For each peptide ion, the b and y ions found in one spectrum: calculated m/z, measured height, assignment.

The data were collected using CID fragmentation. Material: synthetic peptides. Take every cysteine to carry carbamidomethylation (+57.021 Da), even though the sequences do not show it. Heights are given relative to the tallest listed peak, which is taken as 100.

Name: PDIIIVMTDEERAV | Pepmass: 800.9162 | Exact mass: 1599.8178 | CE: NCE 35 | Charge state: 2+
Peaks
m=1483.7461;h=1 b13
m=1412.7090;h=2 b12
m=1388.7454;h=3 y12
m=1275.6613;h=9 y11
m=1256.6079;h=6 b11
m=1162.5773;h=30 y10
m=1127.5653;h=7 b10
m=1049.4932;h=51 y9
m=998.5227;h=7 b9
m=950.4247;h=53 y8
m=883.4957;h=8 b8
m=819.3843;h=32 y7
m=782.4481;h=46 b7
m=752.3898;h=3 y13^2
m=742.3767;h=100 b13^2
m=718.3366;h=25 y6
m=706.8582;h=99 b12^2
m=694.8763;h=4 y12^2
m=651.4076;h=34 b6
m=638.3343;h=2 y11^2
m=603.3097;h=12 y5
m=552.3392;h=32 b5
m=525.2502;h=4 y9^2
m=474.2671;h=8 y4
m=439.2551;h=25 b4
m=410.1958;h=1 y7^2
m=345.2245;h=5 y3
m=326.1711;h=16 b3

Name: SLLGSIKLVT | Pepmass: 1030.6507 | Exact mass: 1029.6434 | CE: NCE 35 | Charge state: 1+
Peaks
m=943.6187;h=1 y9
m=911.5924;h=100 b9
m=830.5346;h=2 y8
m=812.5240;h=48 b8
m=717.4505;h=2 y7
m=699.4399;h=6 b7
m=660.4291;h=1 y6
m=573.3970;h=1 y5
m=571.3450;h=5 b6
m=460.3130;h=5 y4
m=458.2609;h=2 b5
m=371.2289;h=1 b4
m=314.2074;h=1 b3

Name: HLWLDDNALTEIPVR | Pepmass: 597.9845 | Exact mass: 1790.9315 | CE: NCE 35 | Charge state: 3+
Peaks
m=1421.7059;h=1 b12
m=1308.6219;h=4 b11
m=1179.5793;h=1 b10
m=1127.6055;h=1 y10
m=1078.5316;h=14 b9
m=1012.5786;h=1 y9
m=965.4476;h=62 b8
m=898.5356;h=2 y8
m=894.4105;h=15 b7
m=827.9436;h=23 y14^2
m=827.4985;h=23 y7
m=809.4172;h=18 b14^2
m=780.3675;h=5 b6
m=771.4016;h=2 y13^2
m=759.8830;h=3 b13^2
m=714.4145;h=100 y6
m=678.3619;h=1 y12^2
m=665.3406;h=4 b5
m=654.8146;h=31 b11^2
m=613.3668;h=53 y5
m=590.2933;h=55 b10^2
m=564.3064;h=1 y10^2
m=550.3137;h=5 b4
m=539.7695;h=82 b9^2
m=506.7929;h=1 y9^2
m=484.3242;h=53 y4
m=483.2274;h=68 b8^2
m=449.7715;h=1 y8^2
m=447.7089;h=8 b7^2
m=437.2296;h=4 b3
m=414.2529;h=16 y7^2
m=390.6874;h=1 b6^2
m=371.2401;h=82 y3
m=357.7109;h=23 y6^2
m=333.1739;h=1 b5^2
m=307.1870;h=1 y5^2
m=275.6605;h=1 b4^2
m=274.1874;h=1 y2
m=251.1503;h=9 b2
m=242.6657;h=1 y4^2
m=219.1184;h=1 b3^2
m=186.1237;h=1 y3^2
m=175.1190;h=2 y1

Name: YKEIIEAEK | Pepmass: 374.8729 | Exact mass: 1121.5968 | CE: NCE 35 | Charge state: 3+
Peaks
m=847.4560;h=1 b7
m=831.4458;h=1 y7
m=776.4189;h=1 b6
m=702.4033;h=1 y6
m=647.3763;h=9 b5
m=589.3192;h=5 y5
m=534.2922;h=39 b4
m=488.7529;h=1 b8^2
m=480.2740;h=10 y8^2
m=476.2351;h=100 y4
m=424.2316;h=1 b7^2
m=421.2082;h=2 b3
m=416.2266;h=1 y7^2
m=388.7131;h=9 b6^2
m=351.7053;h=1 y6^2
m=347.1925;h=33 y3
m=324.1918;h=34 b5^2
m=295.1632;h=14 y5^2
m=292.1656;h=2 b2
m=276.1554;h=3 y2
m=267.6497;h=2 b4^2
m=238.6212;h=4 y4^2
m=211.1077;h=1 b3^2
m=174.0999;h=1 y3^2
m=147.1128;h=6 y1

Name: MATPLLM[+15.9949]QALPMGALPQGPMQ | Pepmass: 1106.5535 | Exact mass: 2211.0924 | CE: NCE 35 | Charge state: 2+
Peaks
m=1908.9744;h=1 y18
m=1837.9373;h=2 b18
m=1780.9158;h=2 b17
m=1698.8375;h=1 y16
m=1652.8573;h=1 b16
m=1585.7535;h=3 y15
m=1555.8044;h=39 b15
m=1442.7205;h=9 b14
m=1438.7181;h=3 y14
m=1371.6833;h=1 b13
m=1314.6619;h=6 b12
m=1310.6595;h=2 y13
m=1239.6224;h=11 y12
m=1183.6213;h=1 b11
m=1126.5383;h=100 y11
m=1086.5686;h=84 b10
m=1029.4856;h=5 y10
m=973.4846;h=7 b9
m=902.4474;h=2 b8
m=898.4451;h=6 y9
m=841.4236;h=2 y8
m=774.3889;h=2 b7
m=770.3865;h=11 y7
m=657.3025;h=44 y6
m=627.3535;h=1 b6
m=514.2694;h=1 b5
m=432.1911;h=3 y4
m=401.1853;h=1 b4
m=375.1697;h=1 y3

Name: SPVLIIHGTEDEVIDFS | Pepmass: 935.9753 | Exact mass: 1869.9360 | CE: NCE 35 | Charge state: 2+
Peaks
m=1686.8585;h=1 y15
m=1618.8323;h=8 b15
m=1587.7900;h=1 y14
m=1503.8053;h=27 b14
m=1474.7061;h=3 y13
m=1390.7213;h=36 b13
m=1361.6219;h=3 y12
m=1291.6528;h=18 b12
m=1248.5378;h=2 y11
m=1162.6102;h=7 b11
m=1111.4790;h=2 y10
m=1054.4575;h=1 y9
m=1047.5834;h=10 b10
m=953.4099;h=1 y8
m=918.5407;h=14 b9
m=892.4593;h=4 y16^2
m=883.4540;h=58 b16^2
m=824.3672;h=4 y7
m=817.4930;h=6 b8
m=809.9198;h=100 b15^2
m=794.3987;h=1 y14^2
m=760.4716;h=4 b7
m=752.4063;h=22 b14^2
m=737.8566;h=1 y13^2
m=709.3403;h=4 y6
m=695.8643;h=61 b13^2
m=646.3301;h=18 b12^2
m=623.4127;h=2 b6
m=581.8088;h=2 b11^2
m=580.2977;h=2 y5
m=524.2953;h=1 b10^2
m=510.3286;h=3 b5
m=481.2293;h=5 y4
m=409.2502;h=1 b8^2
m=397.2445;h=4 b4
m=368.1452;h=2 y3
m=284.1605;h=1 b3

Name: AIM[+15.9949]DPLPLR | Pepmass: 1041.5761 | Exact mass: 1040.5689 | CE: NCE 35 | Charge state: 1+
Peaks
m=867.4645;h=1 b8
m=857.4550;h=1 y7
m=754.3804;h=1 b7
m=710.4196;h=1 y6
m=657.3276;h=1 b6
m=595.3926;h=100 y5
m=544.2436;h=1 b5
m=498.3398;h=1 y4
m=447.1908;h=1 b4
m=385.2558;h=1 y3

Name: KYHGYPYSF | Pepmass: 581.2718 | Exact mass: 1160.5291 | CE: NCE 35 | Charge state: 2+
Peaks
m=1033.4414;h=2 y8
m=996.4574;h=9 b8
m=909.4254;h=18 b7
m=870.3781;h=4 y7
m=746.3621;h=3 b6
m=733.3192;h=7 y6
m=676.2977;h=4 y5
m=649.3093;h=25 b5
m=517.2244;h=6 y8^2
m=513.2344;h=35 y4
m=498.7323;h=100 b8^2
m=486.2459;h=5 b4
m=455.2163;h=9 b7^2
m=429.2245;h=12 b3
m=416.1816;h=28 y3
m=373.6847;h=1 b6^2
m=325.1583;h=2 b5^2
m=292.1656;h=2 b2
m=253.1183;h=12 y2
m=166.0863;h=3 y1